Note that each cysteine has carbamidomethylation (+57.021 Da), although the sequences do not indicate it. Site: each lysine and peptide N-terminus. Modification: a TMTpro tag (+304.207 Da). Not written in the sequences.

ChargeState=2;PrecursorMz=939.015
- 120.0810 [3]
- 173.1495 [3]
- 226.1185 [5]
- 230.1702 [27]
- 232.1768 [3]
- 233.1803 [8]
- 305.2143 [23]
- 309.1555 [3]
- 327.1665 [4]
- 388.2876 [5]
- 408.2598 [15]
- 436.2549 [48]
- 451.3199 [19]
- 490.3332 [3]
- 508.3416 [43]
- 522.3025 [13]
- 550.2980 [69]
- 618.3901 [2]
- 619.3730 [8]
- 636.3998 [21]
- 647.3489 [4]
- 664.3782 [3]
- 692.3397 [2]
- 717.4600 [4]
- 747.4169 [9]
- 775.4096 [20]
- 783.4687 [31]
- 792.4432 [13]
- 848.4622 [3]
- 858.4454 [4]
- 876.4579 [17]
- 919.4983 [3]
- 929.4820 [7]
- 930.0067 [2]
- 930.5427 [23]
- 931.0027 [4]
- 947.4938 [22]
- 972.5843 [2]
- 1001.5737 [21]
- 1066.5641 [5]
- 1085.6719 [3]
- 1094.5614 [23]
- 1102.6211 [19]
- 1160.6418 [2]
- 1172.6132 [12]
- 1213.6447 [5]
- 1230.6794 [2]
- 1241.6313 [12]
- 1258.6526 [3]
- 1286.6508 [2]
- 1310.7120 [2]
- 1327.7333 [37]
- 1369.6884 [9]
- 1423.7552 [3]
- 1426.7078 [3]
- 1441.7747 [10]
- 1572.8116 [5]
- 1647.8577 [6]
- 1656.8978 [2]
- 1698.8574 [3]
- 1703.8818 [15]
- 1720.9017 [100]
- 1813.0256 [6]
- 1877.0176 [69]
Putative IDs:
- MNPQTAFFQGK (very high)
Chemical formula: C73[13C]14H135N17[15N]4O22S; Theoretical neutral mass: 1876.0162 Da; Share of listed intensity explained: 74%; Backbone bonds with an ion: 10 of 10; Species: Python bivittatus; Precursor neutral mass: 1876.015 Da; Residues whose order the peaks leave open: none
Interpreted peaks:
y1	451.3199
y2	508.3416
y3	636.3998
y4	783.4687
y5	930.5427
y6	1001.5737
y7	1102.6211
y8	1230.6794
y9	1327.7333
y10	1441.7747
b1	436.2549
b2	550.2980
b3	647.3489
b4	775.4096
b5	876.4579
b6	947.4938
b7	1094.5614
b8	1241.6313
b9	1369.6884
b10	1426.7078
y2-H2O	490.3332
y3-H2O	618.3901
y3-NH3	619.3730
y8-NH3	1213.6447
y9-NH3	1310.7120
y10-H2O	1423.7552
b5-H2O	858.4454
b6-H2O	929.4820
a1	408.2598
a2	522.3025
a4	747.4169
a5	848.4622
a6	919.4983
a7	1066.5641
precursor-H2O++	930.0067
precursor	1877.0176
internal-PQ	226.1185
internal-PQT-H2O	309.1555
internal-PQT	327.1665
internal-PQTAFF	692.3397
Imm-F	120.0810
tag ion	305.2143

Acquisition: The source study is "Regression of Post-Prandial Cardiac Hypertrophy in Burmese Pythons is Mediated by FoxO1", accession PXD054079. Organism(s): Python bivittatus. Peptides were generated by digestion with trypsin. What were the spectra measured on? Q Exactive HF-X. Fragments with a clear isotope pattern were recalculated as singly charged ions.